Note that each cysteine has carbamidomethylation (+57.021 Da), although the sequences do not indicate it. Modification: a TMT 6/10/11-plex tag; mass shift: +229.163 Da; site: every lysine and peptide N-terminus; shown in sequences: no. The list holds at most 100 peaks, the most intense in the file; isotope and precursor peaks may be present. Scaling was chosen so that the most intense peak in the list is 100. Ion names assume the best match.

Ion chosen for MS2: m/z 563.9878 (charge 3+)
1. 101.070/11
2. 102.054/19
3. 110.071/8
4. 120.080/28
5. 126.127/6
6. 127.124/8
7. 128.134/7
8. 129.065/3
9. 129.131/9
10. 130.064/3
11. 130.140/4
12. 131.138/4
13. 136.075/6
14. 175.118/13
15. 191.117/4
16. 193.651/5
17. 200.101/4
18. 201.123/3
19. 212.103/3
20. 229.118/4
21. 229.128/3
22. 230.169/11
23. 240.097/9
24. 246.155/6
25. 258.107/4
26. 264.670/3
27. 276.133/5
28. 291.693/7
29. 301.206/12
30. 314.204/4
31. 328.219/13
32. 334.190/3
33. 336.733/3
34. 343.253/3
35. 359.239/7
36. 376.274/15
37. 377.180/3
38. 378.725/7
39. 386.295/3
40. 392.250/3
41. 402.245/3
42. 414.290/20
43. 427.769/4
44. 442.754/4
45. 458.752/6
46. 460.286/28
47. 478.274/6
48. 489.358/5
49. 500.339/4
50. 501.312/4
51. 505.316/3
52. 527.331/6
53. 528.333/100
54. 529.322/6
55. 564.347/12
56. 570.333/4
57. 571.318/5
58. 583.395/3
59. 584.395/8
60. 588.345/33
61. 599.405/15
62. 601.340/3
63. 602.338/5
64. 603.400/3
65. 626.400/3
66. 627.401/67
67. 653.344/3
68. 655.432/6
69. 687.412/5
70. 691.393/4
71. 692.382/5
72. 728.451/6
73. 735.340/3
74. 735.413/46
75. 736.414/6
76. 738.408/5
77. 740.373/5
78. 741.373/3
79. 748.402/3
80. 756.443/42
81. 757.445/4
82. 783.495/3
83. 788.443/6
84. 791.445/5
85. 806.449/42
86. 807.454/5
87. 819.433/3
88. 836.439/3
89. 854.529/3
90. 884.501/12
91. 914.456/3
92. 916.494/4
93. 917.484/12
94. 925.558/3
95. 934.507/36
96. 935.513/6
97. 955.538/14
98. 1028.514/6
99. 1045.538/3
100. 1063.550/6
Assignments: 175.118 y1+ +R, 246.155 y2+ +A, 359.239 y3+ +I, 460.286 y4+ +T, 588.345 y5+ +Q, 735.413 y6+ +F, 806.449 y7+ +A, 934.507 y8+ +Q, 1063.550 y9+ +E, 301.206 b1+ +A, 414.290 b2+ +I, 528.333 b3+ +N, 627.401 b4+ +V, 756.443 b5+ +E, 884.501 b6+ +Q, 955.538 b7+ +A, 229.128 y2-NH3+, 570.333 y5-H2O+, 571.318 y5-NH3+, 788.443 y7-H2O+, 916.494 y8-H2O+, 917.484 y8-NH3+, 458.752 y8-H2O++, 1045.538 y9-H2O+, 386.295 a2+, 500.339 a3+, 599.405 a4+, 728.451 a5+, 200.101 QA internal, 201.123 VE-CO internal, 229.118 VE internal, 240.097 EQ-H2O internal, 258.107 EQ internal, 276.133 FQ internal, 377.180 FQT internal, 101.070 Q immonium, 102.054 E immonium, 120.080 F immonium, 230.169 tag ion, 126.127 reporter ion, 127.124 reporter ion, 128.134 reporter ion, 129.131 reporter ion, 130.140 reporter ion, 131.138 reporter ion, 736.414 y6+ isotope, 757.445 b5+ isotope, 807.454 y7+ isotope, 935.513 y8+ isotope
Leading candidate: AINVEQAFQTIAR
Chance of being right: 99%
Elemental formula: C72[13C]4H125N20[15N]O22; Theoretical neutral mass: 1688.9413 Da; From protein: Ras-related protein Rab-7a (RAB7A, A0ABI7WWQ7); Position in protein: 159-171; Taxon: Felis catus; Observed mass: 1688.942 Da; Peptide ends: one end was not made by the enzyme

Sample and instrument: The sample was prepared from Felis catus. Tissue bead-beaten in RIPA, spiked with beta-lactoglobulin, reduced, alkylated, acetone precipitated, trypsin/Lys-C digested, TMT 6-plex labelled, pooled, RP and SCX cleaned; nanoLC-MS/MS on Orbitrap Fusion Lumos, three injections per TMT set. Sample details: material: kidney cortex. Proteins were subjected to digestion with trypsin. The instrument in this experiment was Orbitrap Fusion Lumos.